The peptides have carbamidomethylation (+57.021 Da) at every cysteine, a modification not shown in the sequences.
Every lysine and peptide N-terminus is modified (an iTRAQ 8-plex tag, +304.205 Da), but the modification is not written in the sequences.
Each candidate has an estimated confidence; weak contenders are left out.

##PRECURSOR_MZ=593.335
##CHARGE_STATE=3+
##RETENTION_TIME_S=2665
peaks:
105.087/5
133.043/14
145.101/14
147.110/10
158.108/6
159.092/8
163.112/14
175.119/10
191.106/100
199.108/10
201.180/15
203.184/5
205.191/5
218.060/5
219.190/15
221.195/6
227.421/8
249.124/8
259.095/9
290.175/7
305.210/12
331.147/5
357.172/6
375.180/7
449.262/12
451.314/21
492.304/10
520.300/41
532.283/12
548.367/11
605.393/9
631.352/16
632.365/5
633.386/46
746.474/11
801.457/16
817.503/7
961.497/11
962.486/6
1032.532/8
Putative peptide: SGALLACGIVNSGVR, near certain, 99%
Formula: C68[13C]7H132N23[15N]O23S; Theoretical neutral mass: 1776.9823 Da; Matched intensity: 43%; Bond coverage: 9 of 14; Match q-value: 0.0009
Peak identities:
- 133.04: imm. C(cam)
- 175.12: y1
- 305.21: cleaved tag
- 449.26: b2
- 492.30: a3
- 520.30: b3
- 532.28: y5
- 605.39: a4
- 631.35: y6
- 633.39: b4
- 746.47: b5
- 801.46: y8
- 817.50: b6
- 961.50: y9
- 1032.53: y10

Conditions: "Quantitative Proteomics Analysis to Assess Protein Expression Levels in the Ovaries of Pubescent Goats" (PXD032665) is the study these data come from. Biological source: Capra hircus. Sample details: strain: Anhui white goat; material: ovary; itraq mix: prepubertal and pubertal ovaries. Protease: trypsin. Data were collected on Q Exactive HF.